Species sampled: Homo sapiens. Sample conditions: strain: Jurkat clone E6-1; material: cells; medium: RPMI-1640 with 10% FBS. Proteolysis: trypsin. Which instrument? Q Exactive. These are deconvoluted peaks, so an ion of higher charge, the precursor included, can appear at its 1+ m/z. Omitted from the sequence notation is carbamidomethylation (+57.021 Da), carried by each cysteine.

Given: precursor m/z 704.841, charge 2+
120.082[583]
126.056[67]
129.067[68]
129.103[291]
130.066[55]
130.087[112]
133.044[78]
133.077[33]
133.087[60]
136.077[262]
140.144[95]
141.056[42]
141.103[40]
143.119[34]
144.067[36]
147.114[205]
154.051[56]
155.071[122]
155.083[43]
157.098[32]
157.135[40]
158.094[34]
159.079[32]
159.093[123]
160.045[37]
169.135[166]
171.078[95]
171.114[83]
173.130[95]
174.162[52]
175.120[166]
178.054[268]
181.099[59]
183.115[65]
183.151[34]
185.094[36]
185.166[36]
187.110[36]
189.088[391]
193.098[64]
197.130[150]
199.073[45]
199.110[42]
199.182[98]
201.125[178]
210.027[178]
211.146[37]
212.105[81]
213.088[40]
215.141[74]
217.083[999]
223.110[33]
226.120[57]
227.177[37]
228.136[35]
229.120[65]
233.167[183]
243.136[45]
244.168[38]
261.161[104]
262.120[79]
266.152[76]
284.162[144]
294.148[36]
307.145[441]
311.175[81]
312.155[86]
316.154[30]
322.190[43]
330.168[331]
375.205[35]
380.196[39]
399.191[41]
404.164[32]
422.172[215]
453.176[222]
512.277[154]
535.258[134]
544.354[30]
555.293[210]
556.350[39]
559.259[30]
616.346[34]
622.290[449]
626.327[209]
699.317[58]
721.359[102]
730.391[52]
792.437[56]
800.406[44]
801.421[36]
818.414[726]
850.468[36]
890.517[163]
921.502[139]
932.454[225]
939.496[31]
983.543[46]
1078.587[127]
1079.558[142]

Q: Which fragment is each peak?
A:
147.11,y1+
307.15,y2+
422.17,y3+
535.26,y4+
622.29,y5+
721.36,y6+
818.41,y7+
932.45,y8+
217.08,b2+
330.17,b3+
129.10,y1-H2O+
130.09,y1-NH3+
404.16,y3-H2O+
800.41,y7-H2O+
199.07,b2-H2O+
312.16,b3-H2O+
189.09,a2+
169.14,internal-PV-CO
173.13,internal-SL-CO
183.12,internal-SL-H2O
187.11,internal-VS
197.13,internal-PV
201.13,internal-SL
212.11,internal-NP
215.14,internal-EL-CO
229.12,internal-LD
233.17,internal-LF-CO
243.14,internal-EL
261.16,internal-LF
262.12,internal-FN
266.15,internal-PVS-H2O
284.16,internal-PVS
311.18,internal-NPV
316.15,internal-SLD
375.21,internal-LFN
512.28,internal-PVSLD
120.08,immonium F
133.04,immonium C(cam)

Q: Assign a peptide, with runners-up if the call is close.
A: SELFNPVSLDCK (confident, 99%)

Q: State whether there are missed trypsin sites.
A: The peptide contains none.